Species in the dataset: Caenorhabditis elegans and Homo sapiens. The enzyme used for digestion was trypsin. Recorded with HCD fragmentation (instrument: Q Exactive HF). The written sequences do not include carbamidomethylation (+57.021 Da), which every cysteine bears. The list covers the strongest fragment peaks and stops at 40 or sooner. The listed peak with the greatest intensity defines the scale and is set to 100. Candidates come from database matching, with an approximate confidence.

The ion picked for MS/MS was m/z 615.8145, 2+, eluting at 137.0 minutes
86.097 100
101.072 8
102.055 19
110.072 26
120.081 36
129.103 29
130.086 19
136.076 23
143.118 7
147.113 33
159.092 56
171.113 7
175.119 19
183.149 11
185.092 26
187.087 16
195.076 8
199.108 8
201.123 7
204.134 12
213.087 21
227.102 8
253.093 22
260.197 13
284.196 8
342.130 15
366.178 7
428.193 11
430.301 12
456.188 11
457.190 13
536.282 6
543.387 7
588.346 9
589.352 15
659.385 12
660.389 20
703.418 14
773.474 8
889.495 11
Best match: DPEWCIGLIK
Probability correct: 99%
Monoisotopic mass: 1229.6114 Da
Bond coverage: 7 of 9
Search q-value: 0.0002
Protein: WD repeat-containing protein 89 (CELE_T18D3.1, Q22540)
Protein positions: 261-270
Taxon: Caenorhabditis elegans
Measured neutral mass: 1229.614 Da
Residues the ladder does not order: D1-P2, G7-L8
Ions assigned: {"86.097": "immonium L/I", "102.055": "immonium E", "129.103": "y1-H2O", "130.086": "y1-NH3", "143.118": "internal IG-CO", "147.113": "y1", "159.092": "immonium W", "171.113": "internal IG", "185.092": "a2", "195.076": "b2-H2O", "199.108": "internal PE-CO", "213.087": "b2", "227.102": "internal PE", "260.197": "y2", "284.196": "internal IGL", "342.130": "b3", "430.301": "y4", "543.387": "y5", "703.418": "y6", "889.495": "y7"}